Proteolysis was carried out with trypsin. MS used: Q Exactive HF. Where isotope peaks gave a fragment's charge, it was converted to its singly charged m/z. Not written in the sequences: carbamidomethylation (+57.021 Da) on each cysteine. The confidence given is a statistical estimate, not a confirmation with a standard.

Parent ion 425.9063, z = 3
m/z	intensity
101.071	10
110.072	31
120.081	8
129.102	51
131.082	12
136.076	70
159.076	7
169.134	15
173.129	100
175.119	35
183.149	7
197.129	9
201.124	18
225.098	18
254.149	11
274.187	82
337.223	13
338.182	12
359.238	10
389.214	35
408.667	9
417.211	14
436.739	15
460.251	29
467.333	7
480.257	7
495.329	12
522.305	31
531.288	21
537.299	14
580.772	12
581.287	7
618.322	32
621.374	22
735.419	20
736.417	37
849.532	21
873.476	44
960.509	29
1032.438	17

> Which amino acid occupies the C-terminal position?
R = arginine.

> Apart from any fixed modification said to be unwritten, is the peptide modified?
The answer is no.

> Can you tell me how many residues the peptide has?
The peptide is 12 residues long.

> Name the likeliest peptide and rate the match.
#1 KIPVGYSAADVR (0.99)

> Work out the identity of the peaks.
y(2) 274.187 | imm. Y 136.076 | y(1) 175.119 | y(3) 389.214 | y(6) 618.322 | y(4) 460.251 | y(5) 531.288 | PVGY internal 417.211 | b(5) 495.329 | PVG internal 254.149 | a(5) 467.333

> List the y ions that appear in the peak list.
y1, y2, y3, y4, y5 and y6.

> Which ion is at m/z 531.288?
Ion: y(5). m/z: 531.288. Corresponds to the last 5 residues (AADVR), charge 1+.

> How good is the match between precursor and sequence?
A theoretical m/z of 425.9067 puts the error at -1.0 ppm.